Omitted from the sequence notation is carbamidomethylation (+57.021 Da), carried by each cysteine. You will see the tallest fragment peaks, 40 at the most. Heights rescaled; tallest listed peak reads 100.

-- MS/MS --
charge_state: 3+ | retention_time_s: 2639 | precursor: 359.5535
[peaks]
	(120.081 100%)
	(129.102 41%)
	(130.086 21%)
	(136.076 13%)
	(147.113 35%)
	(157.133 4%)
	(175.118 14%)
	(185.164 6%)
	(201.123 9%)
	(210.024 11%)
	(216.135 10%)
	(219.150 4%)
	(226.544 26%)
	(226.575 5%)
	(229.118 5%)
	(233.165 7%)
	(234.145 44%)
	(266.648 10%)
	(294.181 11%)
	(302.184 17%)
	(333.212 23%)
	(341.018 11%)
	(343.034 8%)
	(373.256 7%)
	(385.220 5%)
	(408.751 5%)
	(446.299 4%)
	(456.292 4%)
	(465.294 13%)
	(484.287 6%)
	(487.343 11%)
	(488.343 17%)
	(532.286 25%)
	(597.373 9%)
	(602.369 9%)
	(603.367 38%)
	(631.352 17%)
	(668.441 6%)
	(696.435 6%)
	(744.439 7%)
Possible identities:
- FLRDVLVSK (99%)
Mods: none; Elemental formula: C50H85N13O13; Calculated monoisotopic mass: 1075.6390 Da; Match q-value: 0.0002; Species: Fervidobacterium pennivorans; Observed mass: 1075.639 Da; Residues whose order the peaks leave open: R3-D4
Identified fragments:
immonium F 120.08
y1-18 129.10
y1-17 130.09
y1 147.11
y2-18 216.14
a2 233.17
y2 234.15
b4^2+ 266.65
y3 333.21
int(LRD) 385.22
y7^2+ 408.75
y4 446.30
y8-18^2+ 456.29
y8^2+ 465.29
int(LRDV) 484.29
b4 532.29
b5 631.35
b6 744.44

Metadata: Organism of origin: Fervidobacterium pennivorans DSM 9078. The sample: strain: DSM 9078; genome: CP003260. Proteins were proteolysed with trypsin. The data come from Orbitrap Exploris 480.